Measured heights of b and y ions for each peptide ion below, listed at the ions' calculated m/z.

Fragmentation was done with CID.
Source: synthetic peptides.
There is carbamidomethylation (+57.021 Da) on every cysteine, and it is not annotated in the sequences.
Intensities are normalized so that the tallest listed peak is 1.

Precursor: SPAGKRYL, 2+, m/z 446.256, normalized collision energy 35
[185.09,0.185] "b(2)"
[256.13,0.148] "b(3)"
[290.18,0.012] "y(4)^2"
[295.17,0.062] "y(2)"
[299.18,0.012] "b(6)^2"
[313.15,0.049] "b(4)"
[318.70,0.049] "y(5)^2"
[354.21,0.753] "y(6)^2"
[380.71,0.284] "b(7)^2"
[402.74,1.000] "y(7)^2"
[451.27,0.074] "y(3)"
[579.36,0.123] "y(4)"
[597.35,0.049] "b(6)"
[636.38,0.839] "y(5)"
[707.42,0.506] "y(6)"

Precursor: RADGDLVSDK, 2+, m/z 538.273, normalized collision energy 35
[228.15,0.070] "b(2)"
[262.14,0.200] "y(2)"
[314.66,0.030] "b(6)^2"
[343.17,0.580] "b(3)"
[349.17,0.680] "y(3)"
[364.19,0.010] "b(7)^2"
[400.19,0.020] "b(4)"
[407.71,0.020] "b(8)^2"
[448.24,0.120] "y(4)"
[515.22,1.000] "b(5)"
[561.32,0.770] "y(5)"
[628.30,0.450] "b(6)"
[676.35,0.010] "y(6)"
[727.37,0.990] "b(7)"
[733.37,0.570] "y(7)"
[814.41,0.310] "b(8)"
[848.40,0.080] "y(8)"
[919.44,0.060] "y(9)"
[929.43,0.760] "b(9)"

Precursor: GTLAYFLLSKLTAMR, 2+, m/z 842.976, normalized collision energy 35
[272.16,0.020] "b(3)"
[306.16,0.020] "y(2)"
[343.20,0.040] "b(4)"
[377.20,0.050] "y(3)"
[460.27,0.040] "y(8)^2"
[478.24,0.230] "y(4)"
[506.26,0.030] "b(5)"
[516.82,0.030] "y(9)^2"
[590.35,0.100] "y(10)^2"
[591.33,0.440] "y(5)"
[604.36,0.010] "b(11)^2"
[653.33,0.050] "b(6)"
[654.88,0.020] "b(12)^2"
[671.88,0.300] "y(11)^2"
[690.40,0.010] "b(13)^2"
[707.40,0.740] "y(12)^2"
[719.42,0.400] "y(6)"
[763.94,0.230] "y(13)^2"
[766.41,0.070] "b(7)"
[806.46,1.000] "y(7)"
[814.47,0.080] "y(14)^2"
[879.50,0.060] "b(8)"
[919.54,0.840] "y(8)"
[966.53,0.060] "b(9)"
[1032.62,0.660] "y(9)"
[1094.62,0.030] "b(10)"
[1179.69,0.710] "y(10)"
[1207.71,0.120] "b(11)"
[1308.76,0.040] "b(12)"
[1342.76,0.300] "y(11)"
[1379.79,0.020] "b(13)"
[1413.79,0.070] "y(12)"
[1510.83,0.040] "b(14)"

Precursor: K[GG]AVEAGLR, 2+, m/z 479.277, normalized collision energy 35
[175.12,0.040] "y(1)"
[271.65,0.020] "b(4)^2"
[288.20,0.150] "y(2)"
[314.18,0.390] "b(2)"
[345.22,0.160] "y(3)"
[358.21,0.040] "y(7)^2"
[392.22,0.010] "b(7)^2"
[413.25,0.480] "b(3)"
[416.26,0.340] "y(4)"
[542.29,0.120] "b(4)"
[545.30,0.570] "y(5)"
[613.33,0.100] "b(5)"
[644.37,1.000] "y(6)"
[670.35,0.090] "b(6)"
[715.41,0.450] "y(7)"
[783.44,0.080] "b(7)"

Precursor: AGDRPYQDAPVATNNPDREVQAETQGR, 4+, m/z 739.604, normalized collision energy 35
[232.14,0.020] "y(2)"
[331.17,0.010] "y(6)^2"
[360.20,0.050] "y(3)"
[394.69,0.010] "b(7)^2"
[395.20,0.060] "y(7)^2"
[444.73,0.010] "y(8)^2"
[452.20,0.050] "b(8)^2"
[461.25,0.140] "y(4)"
[462.56,0.040] "y(12)^3"
[487.72,0.240] "b(9)^2"
[536.25,0.100] "b(10)^2"
[572.27,0.040] "y(15)^3"
[585.78,0.150] "b(11)^2"
[590.29,0.200] "y(5)"
[595.95,0.030] "y(16)^3"
[621.30,0.160] "b(12)^2"
[644.82,0.020] "y(11)^2"
[646.97,0.030] "b(18)^3"
[661.33,1.000] "y(6)"
[671.82,0.090] "b(13)^2"
[685.01,0.040] "y(19)^3"
[689.99,0.290] "b(19)^3"
[693.34,0.080] "y(12)^2"
[723.01,0.360] "b(20)^3"
[728.84,0.050] "b(14)^2"
[750.36,0.040] "y(13)^2"
[766.04,0.280] "y(21)^3"
[785.87,0.150] "b(15)^2"
[788.37,0.020] "b(7)"
[789.38,0.720] "y(7)"
[807.38,0.110] "y(14)^2"
[832.39,0.160] "b(23)^3"
[834.39,0.010] "b(16)^2"
[857.91,0.220] "y(15)^2"
[866.07,0.180] "b(24)^3"
[893.43,0.170] "y(16)^2"
[903.40,0.060] "b(8)"
[904.77,0.010] "y(24)^3"
[908.76,0.090] "b(25)^3"
[927.77,0.020] "b(26)^3"
[942.96,0.080] "y(17)^2"
[969.96,0.060] "b(18)^2"
[974.43,0.320] "b(9)"
[991.49,0.520] "y(18)^2"
[1027.01,0.020] "y(19)^2"
[1034.48,0.580] "b(19)^2"
[1084.52,0.270] "y(20)^2"
[1148.55,0.110] "y(21)^2"
[1170.55,0.020] "b(11)"
[1183.56,0.020] "b(22)^2"

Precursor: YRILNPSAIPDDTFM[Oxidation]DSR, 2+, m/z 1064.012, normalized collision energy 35
[320.17,0.012] "b(2)"
[546.34,0.024] "b(4)"
[606.76,0.024] "y(10)^2"
[660.38,0.096] "b(5)"
[671.28,0.024] "y(5)"
[772.33,0.603] "y(6)"
[802.41,0.024] "b(14)^2"
[844.47,0.036] "b(7)"
[847.89,0.012] "y(15)^2"
[875.93,0.012] "b(15)^2"
[887.36,0.470] "y(7)"
[915.50,0.060] "b(8)"
[982.48,0.024] "y(17)^2"
[1002.38,0.036] "y(8)"
[1028.59,0.361] "b(9)"
[1099.44,0.157] "y(9)"
[1212.52,0.036] "y(10)"
[1240.67,0.904] "b(11)"
[1283.56,0.024] "y(11)"
[1355.70,1.000] "b(12)"
[1467.64,0.084] "y(13)"
[1581.68,0.012] "y(14)"
[1603.81,0.024] "b(14)"
[1750.85,0.012] "b(15)"
[1865.87,0.349] "b(16)"

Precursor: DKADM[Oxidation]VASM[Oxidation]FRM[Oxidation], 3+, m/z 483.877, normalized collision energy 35
[166.05,0.030] "y(1)"
[215.60,0.010] "b(4)^2"
[235.12,0.050] "y(3)^2"
[244.13,0.050] "b(2)"
[289.12,0.050] "b(5)^2"
[308.63,0.050] "y(4)^2"
[315.17,0.020] "b(3)"
[322.15,0.070] "y(2)"
[338.65,0.190] "b(6)^2"
[352.15,0.290] "y(5)^2"
[374.17,0.420] "b(7)^2"
[387.67,0.210] "y(6)^2"
[417.69,0.220] "b(8)^2"
[430.19,0.120] "b(4)"
[437.20,0.070] "y(7)^2"
[469.22,0.300] "y(3)"
[491.20,0.230] "b(9)^2"
[510.72,0.020] "y(8)^2"
[564.74,0.090] "b(10)^2"
[568.23,0.040] "y(9)^2"
[577.23,0.180] "b(5)"
[603.75,0.070] "y(10)^2"
[616.26,0.410] "y(4)"
[642.79,0.280] "b(11)^2"
[667.80,0.030] "y(11)^2"
[676.30,1.000] "b(6)"
[703.29,0.630] "y(5)"
[747.33,0.120] "b(7)"
[774.33,0.110] "y(6)"
[834.37,0.070] "b(8)"
[981.40,0.030] "b(9)"

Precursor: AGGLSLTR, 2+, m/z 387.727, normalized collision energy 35
[129.07,0.060] "b(2)"
[175.12,0.090] "y(1)"
[186.09,0.060] "b(3)"
[276.17,0.120] "y(2)"
[299.17,0.360] "b(4)"
[323.70,0.060] "y(6)^2"
[352.21,0.050] "y(7)^2"
[476.28,1.000] "y(4)"
[499.29,0.060] "b(6)"
[589.37,0.090] "y(5)"
[600.34,0.030] "b(7)"
[646.39,0.230] "y(6)"
[703.41,0.040] "y(7)"

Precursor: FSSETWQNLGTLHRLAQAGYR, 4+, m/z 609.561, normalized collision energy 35
[235.11,0.278] "b(2)"
[429.24,0.056] "y(11)^3"
[448.25,0.111] "y(12)^3"
[451.18,0.056] "b(4)"
[467.76,0.111] "y(8)^2"
[485.94,0.056] "y(13)^3"
[523.96,0.222] "y(14)^3"
[536.29,0.278] "y(9)^2"
[552.23,0.111] "b(5)"
[553.27,0.111] "b(14)^3"
[566.64,0.333] "y(15)^3"
[590.97,0.167] "b(15)^3"
[592.84,0.222] "y(10)^2"
[594.30,0.111] "y(5)"
[628.67,0.889] "y(16)^3"
[643.36,0.167] "y(11)^2"
[671.87,0.611] "y(12)^2"
[700.02,0.222] "b(19)^3"
[705.37,0.556] "y(18)^3"
[728.41,1.000] "y(13)^2"
[738.31,0.222] "b(6)"
[751.36,0.222] "b(13)^2"
[785.43,0.389] "y(14)^2"
[849.46,0.222] "y(15)^2"
[942.50,0.111] "y(16)^2"
[980.41,0.056] "b(8)"

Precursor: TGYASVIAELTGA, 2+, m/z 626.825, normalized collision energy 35
[248.12,0.176] "y(3)"
[361.21,0.541] "y(4)"
[393.18,0.068] "b(4)"
[480.21,0.054] "b(5)"
[490.25,0.378] "y(5)"
[561.29,0.973] "y(6)"
[579.28,0.568] "b(6)"
[674.37,1.000] "y(7)"
[692.36,0.541] "b(7)"
[763.40,0.419] "b(8)"
[773.44,0.027] "y(8)"
[860.47,0.095] "y(9)"
[892.44,0.933] "b(9)"
[1005.53,0.446] "b(10)"
[1106.57,0.311] "b(11)"
[1163.59,0.027] "b(12)"

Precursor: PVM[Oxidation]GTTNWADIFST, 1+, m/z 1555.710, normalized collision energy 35
[502.23,0.020] "b(5)"
[582.28,0.010] "y(5)"
[603.28,0.020] "b(6)"
[653.31,0.060] "y(6)"
[717.32,0.170] "b(7)"
[839.39,0.100] "y(7)"
[903.40,0.260] "b(8)"
[953.44,0.060] "y(8)"
[974.44,0.160] "b(9)"
[1054.48,0.160] "y(9)"
[1089.47,0.750] "b(10)"
[1155.53,0.020] "y(10)"
[1202.55,1.000] "b(11)"
[1212.55,0.050] "y(11)"
[1349.62,0.860] "b(12)"
[1359.59,0.080] "y(12)"
[1436.65,0.380] "b(13)"
[1458.66,0.010] "y(13)"

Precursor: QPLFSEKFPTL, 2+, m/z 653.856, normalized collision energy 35
[233.15,0.200] "y(2)"
[330.20,0.900] "y(3)"
[477.27,0.300] "y(4)"
[541.30,0.200] "y(9)^2"
[588.31,0.500] "b(10)^2"
[605.37,0.500] "y(5)"
[734.41,0.300] "y(6)"
[821.44,1.000] "y(7)"
[968.51,0.200] "y(8)"

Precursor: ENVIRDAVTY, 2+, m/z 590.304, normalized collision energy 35
[244.09,0.030] "b(2)"
[283.13,0.050] "y(2)"
[343.16,0.010] "b(3)"
[364.19,0.030] "b(6)^2"
[382.20,0.350] "y(3)"
[399.71,0.010] "b(7)^2"
[449.24,0.020] "b(8)^2"
[453.23,0.520] "y(4)"
[456.25,0.040] "b(4)"
[468.76,0.030] "y(8)^2"
[499.77,0.030] "b(9)^2"
[525.78,0.730] "y(9)^2"
[568.26,0.210] "y(5)"
[612.35,0.020] "b(5)"
[724.36,0.040] "y(6)"
[727.37,1.000] "b(6)"
[798.41,0.810] "b(7)"
[837.45,0.020] "y(7)"
[897.48,0.050] "b(8)"
[936.51,0.010] "y(8)"
[1050.56,0.020] "y(9)"